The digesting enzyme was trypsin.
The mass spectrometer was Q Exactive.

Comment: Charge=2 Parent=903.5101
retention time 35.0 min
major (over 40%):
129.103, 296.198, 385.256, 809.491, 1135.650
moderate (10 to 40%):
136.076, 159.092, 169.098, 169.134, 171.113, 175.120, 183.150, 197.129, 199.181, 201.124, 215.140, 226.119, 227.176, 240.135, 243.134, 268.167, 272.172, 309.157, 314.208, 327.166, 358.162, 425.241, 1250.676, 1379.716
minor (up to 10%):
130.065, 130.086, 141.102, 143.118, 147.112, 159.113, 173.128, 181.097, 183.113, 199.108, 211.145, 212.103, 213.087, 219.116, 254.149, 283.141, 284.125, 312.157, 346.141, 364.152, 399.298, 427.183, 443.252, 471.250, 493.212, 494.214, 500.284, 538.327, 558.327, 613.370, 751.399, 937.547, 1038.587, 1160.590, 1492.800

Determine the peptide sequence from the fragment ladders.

Charge 2+ and m/z 903.5101 put the neutral mass of the precursor at 1805.006 Da.

y series, reading in from the C-terminus, initial value water plus a proton (19.018):
y1 175.120: +156.102 = R
y2 272.172: +97.052 = P
y3 385.256: +113.084 = L/I
y4 500.284: +115.028 = D
y5 613.370: +113.086 = L/I
y7 809.491: +196.121 = a gap (could be P + V, in either order)
y8 937.547: +128.056 = Q
y9 1038.587: +101.040 = T
y10 1135.650: +97.063 = P
y11 1250.676: +115.026 = D
y12 1379.716: +129.040 = E
y13 1492.800: +113.084 = L/I
Difference between MH+ and the last y ion: 313.21 = an unassigned stretch

The b series goes from the N-terminus, and its starting value is a proton (1.007):
b2 201.124: +200.117 = a gap (could be L/I + S, or T + V, in either order)
b3 314.208: +113.084 = L/I

Result: <200.117>LLEDPTQ<196.121>LDLPR, incomplete where a mass is shown. Any L could be I.

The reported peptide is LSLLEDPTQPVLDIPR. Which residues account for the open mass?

200.117: LS, 200.116 by calculation
196.121: PV, 196.121 by calculation
Total: 1804.993 Da calculated, 1805.006 Da from the precursor.

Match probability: 0.99
Annotated peaks: 1135.650 -> y10, 296.198 -> b3-H2O, 809.491 -> y7, 385.256 -> y3, 201.124 -> b2, 175.120 -> y1, 272.172 -> y2, 314.208 -> b3, 1379.716 -> y12, 1250.676 -> y11, 199.181 -> int LL-CO, 243.134 -> int LE, 227.176 -> int LL, 358.162 -> int LED, 169.134 -> int PV-CO, 327.166 -> int PTQ, 425.241 -> int PVLD, 215.140 -> int LE-CO, 309.157 -> int PTQ-H2O, 183.150 -> int IP-CO, 197.129 -> int PV, 226.119 -> int QP, 171.113 -> int PT-CO, 211.145 -> int IP, 613.370 -> y5, 173.128 -> a2, 183.113 -> b2-H2O, 1038.587 -> y9, 500.284 -> y4, 181.097 -> int PT-H2O, 213.087 -> int DP, 443.252 -> int SLLE, 199.108 -> int PT, 937.547 -> y8, 1492.800 -> y13, 538.327 -> b5-H2O